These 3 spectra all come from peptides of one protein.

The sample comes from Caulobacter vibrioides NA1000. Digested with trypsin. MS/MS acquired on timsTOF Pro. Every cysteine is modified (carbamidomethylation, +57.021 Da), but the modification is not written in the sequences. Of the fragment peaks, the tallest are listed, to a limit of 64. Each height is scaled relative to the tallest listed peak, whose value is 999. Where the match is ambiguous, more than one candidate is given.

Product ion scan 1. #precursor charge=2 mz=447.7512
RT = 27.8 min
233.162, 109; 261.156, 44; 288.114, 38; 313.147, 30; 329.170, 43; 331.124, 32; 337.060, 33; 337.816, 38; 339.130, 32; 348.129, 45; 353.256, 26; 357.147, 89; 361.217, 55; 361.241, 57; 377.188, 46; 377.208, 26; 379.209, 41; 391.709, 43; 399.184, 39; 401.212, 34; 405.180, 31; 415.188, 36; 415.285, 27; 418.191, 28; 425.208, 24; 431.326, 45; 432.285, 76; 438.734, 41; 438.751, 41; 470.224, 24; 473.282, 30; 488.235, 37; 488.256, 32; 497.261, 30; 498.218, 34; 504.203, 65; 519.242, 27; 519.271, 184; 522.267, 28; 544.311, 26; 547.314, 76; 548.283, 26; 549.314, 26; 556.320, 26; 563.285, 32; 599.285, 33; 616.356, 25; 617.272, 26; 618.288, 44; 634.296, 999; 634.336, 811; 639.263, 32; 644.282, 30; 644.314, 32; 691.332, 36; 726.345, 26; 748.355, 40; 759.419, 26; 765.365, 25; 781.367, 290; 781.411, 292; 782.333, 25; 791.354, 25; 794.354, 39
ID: LFSDATLK
Est. probability: 99%
Interpreted peaks:
- 233.16: a2
- 261.16: b2
- 361.24: y3
- 432.29: y4
- 438.75: parent-H2O++
- 547.31: y5
- 634.34: y6
- 781.41: y7

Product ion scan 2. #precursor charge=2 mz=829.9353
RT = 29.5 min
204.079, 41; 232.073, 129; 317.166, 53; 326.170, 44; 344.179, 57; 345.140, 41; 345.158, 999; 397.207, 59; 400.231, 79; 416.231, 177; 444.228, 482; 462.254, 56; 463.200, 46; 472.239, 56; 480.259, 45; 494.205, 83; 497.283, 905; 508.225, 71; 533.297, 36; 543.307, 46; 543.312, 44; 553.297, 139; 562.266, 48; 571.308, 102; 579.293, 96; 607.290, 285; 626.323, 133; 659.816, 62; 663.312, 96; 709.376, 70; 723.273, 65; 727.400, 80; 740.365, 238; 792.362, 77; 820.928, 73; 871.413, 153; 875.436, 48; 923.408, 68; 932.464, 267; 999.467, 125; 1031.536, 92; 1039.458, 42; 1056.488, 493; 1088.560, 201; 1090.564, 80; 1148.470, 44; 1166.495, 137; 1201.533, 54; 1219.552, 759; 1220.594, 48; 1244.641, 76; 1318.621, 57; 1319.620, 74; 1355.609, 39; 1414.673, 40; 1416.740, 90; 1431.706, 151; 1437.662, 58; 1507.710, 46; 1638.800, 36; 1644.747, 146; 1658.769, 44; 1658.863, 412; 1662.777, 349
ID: LETAGVGVGDQVASVEK
Est. probability: 99%
Interpreted peaks:
- 326.17: b3-H2O
- 344.18: b3
- 397.21: b4-H2O
- 462.25: y4
- 472.24: b5
- 533.30: y5
- 543.31: a6
- 553.30: b6-H2O
- 571.31: b6
- 709.38: b8-H2O
- 727.40: b8
- 820.93: parent-H2O++
- 875.44: y8
- 932.46: y9
- 1031.54: y10
- 1088.56: y11
- 1244.64: y13
- 1416.74: y15
- 1658.86: parent

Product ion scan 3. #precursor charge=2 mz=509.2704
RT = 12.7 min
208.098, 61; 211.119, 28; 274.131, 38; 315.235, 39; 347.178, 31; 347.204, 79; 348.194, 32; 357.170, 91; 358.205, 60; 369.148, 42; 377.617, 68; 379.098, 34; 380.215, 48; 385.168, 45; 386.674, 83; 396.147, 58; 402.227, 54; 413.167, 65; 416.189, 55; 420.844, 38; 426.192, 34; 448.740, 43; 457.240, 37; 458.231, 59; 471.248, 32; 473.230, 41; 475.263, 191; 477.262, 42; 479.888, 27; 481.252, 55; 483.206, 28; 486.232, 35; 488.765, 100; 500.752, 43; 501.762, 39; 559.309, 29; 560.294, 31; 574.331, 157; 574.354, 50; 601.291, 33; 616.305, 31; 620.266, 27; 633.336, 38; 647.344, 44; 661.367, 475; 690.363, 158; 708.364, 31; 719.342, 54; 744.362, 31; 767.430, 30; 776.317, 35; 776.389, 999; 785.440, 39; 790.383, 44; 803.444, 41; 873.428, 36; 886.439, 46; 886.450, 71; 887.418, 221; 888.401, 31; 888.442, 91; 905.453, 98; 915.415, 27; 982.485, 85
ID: LQDSVQTAR
Est. probability: 99%
Interpreted peaks:
- 347.20: y3
- 475.26: y4
- 500.75: parent-NH3++
- 574.33: y5
- 661.37: y6
- 776.39: y7
- 886.44: y8-H2O
- 887.42: y8-NH3

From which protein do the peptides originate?
Polar localization protein TipN (tipN, A0A0H3C899).

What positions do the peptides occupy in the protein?
LETAGVGVGDQVASVEK (374-390), LQDSVQTAR (576-584), LFSDATLK (825-832).

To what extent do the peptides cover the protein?
Covered: 34 of 882 residues = 4%.